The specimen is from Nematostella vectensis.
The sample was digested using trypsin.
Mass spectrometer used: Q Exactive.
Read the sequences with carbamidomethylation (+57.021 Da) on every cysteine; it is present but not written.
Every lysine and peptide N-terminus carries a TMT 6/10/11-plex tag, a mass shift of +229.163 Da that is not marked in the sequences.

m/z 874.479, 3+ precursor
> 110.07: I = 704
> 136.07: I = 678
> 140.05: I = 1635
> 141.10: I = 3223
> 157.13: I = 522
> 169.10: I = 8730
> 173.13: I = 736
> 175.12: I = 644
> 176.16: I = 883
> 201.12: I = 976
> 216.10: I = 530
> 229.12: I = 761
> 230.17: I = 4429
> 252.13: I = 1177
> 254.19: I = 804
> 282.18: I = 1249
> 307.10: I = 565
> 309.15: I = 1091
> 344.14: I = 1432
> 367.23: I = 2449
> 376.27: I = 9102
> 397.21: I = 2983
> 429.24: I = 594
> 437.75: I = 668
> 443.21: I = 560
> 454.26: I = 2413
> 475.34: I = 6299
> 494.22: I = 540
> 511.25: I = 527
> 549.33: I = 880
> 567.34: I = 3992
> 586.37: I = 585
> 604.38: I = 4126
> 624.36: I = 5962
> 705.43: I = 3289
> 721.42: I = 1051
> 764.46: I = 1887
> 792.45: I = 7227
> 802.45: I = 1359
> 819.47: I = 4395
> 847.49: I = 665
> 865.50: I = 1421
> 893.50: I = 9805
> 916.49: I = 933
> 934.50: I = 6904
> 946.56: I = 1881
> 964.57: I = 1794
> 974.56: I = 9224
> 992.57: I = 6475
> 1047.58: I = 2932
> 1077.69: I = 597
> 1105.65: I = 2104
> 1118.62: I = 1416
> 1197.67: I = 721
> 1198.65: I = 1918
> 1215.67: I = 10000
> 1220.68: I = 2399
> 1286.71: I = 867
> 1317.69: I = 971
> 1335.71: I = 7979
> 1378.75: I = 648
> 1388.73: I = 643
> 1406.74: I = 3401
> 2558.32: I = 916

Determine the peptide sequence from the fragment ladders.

For precursor m/z 874.479 and charge 3+: neutral mass 2620.415 Da.

y ions in order from the C-terminus, measured from water plus a proton (19.018):
y1 376.27: +357.25 = K(+229.16)
y2 475.34: +99.07 = V
y3 604.38: +129.04 = E
y4 705.43: +101.05 = T
y5 819.47: +114.04 = N
y6 934.50: +115.03 = D
y7 1047.58: +113.08 = L/I
y8 1118.62: +71.04 = A
y9 1215.67: +97.05 = P
y10 1286.71: +71.04 = A
Intact peptide (MH+) less the final y ion: 1334.71 = a gap (residues unknown)

From the N-terminus, the b series, with one proton (1.007) as its origin:
b1 367.23: +366.22 = H with the terminal +229.16
b2 454.26: +87.03 = S
b3 567.34: +113.08 = L/I
b4 624.36: +57.02 = G
b5 721.42: +97.06 = P
b6 792.45: +71.03 = A
b7 893.50: +101.05 = T
b8 992.57: +99.07 = V
b9 1105.65: +113.08 = L/I
b10 1220.68: +115.03 = D
b11 1335.71: +115.03 = D
b12 1406.74: +71.03 = A

Result: HSLGPATVIDDAPAIDNTEVK, 2620.411 Da (calculated). These steps cannot tell L from I.

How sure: almost certain
Marked peaks: 110.07 (immonium H) | 141.10 (internal-PA-CO) | 169.10 (internal-PA) | 173.13 (internal-SL-CO) | 201.12 (internal-SL) | 216.10 (internal-NT) | 229.12 (internal-ID) | 230.17 (intact tag) | 282.18 (internal-PAI) | 344.14 (internal-IDD) | 367.23 (b1+) | 376.27 (y1+) | 397.21 (internal-PAID) | 443.21 (internal-VIDD) | 454.26 (b2+) | 475.34 (y2+) | 511.25 (internal-PAIDN) | 549.33 (b3-H2O+) | 567.34 (b3+) | 586.37 (y3-H2O+) | 604.38 (y3+) | 624.36 (b4+) | 705.43 (y4+) | 721.42 (b5+) | 764.46 (a6+) | 792.45 (b6+) | 802.45 (y5-NH3+) | 819.47 (y5+) | 865.50 (a7+) | 893.50 (b7+) | 916.49 (y6-H2O+) | 934.50 (y6+) | 964.57 (a8+) | 974.56 (b8-H2O+) | 992.57 (b8+) | 1047.58 (y7+) | 1105.65 (b9+) | 1118.62 (y8+) | 1197.67 (y9-H2O+) | 1198.65 (y9-NH3+) | 1215.67 (y9+) | 1220.68 (b10+) | 1286.71 (y10+) | 1317.69 (b11-H2O+) | 1335.71 (b11+) | 1378.75 (a12+) | 1388.73 (b12-H2O+) | 1406.74 (b12+)